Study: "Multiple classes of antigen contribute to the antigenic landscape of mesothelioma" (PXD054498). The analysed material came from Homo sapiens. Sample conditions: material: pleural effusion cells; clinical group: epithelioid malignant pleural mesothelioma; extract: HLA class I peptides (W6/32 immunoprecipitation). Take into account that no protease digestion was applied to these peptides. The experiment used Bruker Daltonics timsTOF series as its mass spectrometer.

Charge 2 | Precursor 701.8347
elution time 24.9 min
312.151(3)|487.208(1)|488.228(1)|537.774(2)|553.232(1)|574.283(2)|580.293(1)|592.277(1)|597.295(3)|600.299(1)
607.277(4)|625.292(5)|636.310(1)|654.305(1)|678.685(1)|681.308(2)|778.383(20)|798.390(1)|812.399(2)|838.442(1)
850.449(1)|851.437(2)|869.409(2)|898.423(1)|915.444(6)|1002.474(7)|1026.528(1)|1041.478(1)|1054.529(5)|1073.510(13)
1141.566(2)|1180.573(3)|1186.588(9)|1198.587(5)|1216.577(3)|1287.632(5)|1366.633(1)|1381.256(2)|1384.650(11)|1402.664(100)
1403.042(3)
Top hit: DTIASHPKGFSGW - 0.99
Molecular formula: C64H91N17O19; Monoisotopic mass: 1401.6677 Da; Mass error: -9.2 ppm
Fragment ions: b3-H2O = 312.15; b5 = 488.23; y5 = 553.23; a6 = 597.30; b6-H2O = 607.28; b6 = 625.29; y7 = 778.38; b8 = 850.45; y8-NH3 = 898.42; y8 = 915.44; y9 = 1002.47; a10 = 1026.53; b10 = 1054.53; y10 = 1073.51; b11 = 1141.57; b12-H2O = 1180.57; y11 = 1186.59; b12 = 1198.59; y12 = 1287.63; p = 1402.66